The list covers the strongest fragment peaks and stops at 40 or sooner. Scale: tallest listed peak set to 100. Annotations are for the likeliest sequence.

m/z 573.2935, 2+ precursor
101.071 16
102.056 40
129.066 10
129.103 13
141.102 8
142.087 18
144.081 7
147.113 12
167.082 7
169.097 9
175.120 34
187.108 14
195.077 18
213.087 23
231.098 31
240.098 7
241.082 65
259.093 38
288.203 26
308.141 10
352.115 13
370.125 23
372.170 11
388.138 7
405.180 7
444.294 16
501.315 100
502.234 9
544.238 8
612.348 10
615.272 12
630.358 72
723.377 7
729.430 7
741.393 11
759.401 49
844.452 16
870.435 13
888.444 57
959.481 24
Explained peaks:
175.120  y1+ +R
501.315  y4+ +QVV
729.430  y6+ +EV
844.452  y7+ +D
959.481  y8+ +D
101.071  Q immonium
102.056  E immonium
Call: K(cm)DDEVQVVR - 70%
Measured neutral mass: 1144.572 Da

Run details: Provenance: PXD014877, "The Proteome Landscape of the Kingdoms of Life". Conditions of this sample: organism: Gallus gallus; fraction: high-pH fraction 7. The proteins were cleaved with trypsin. MS2 spectra: HCD, acquired on Q Exactive.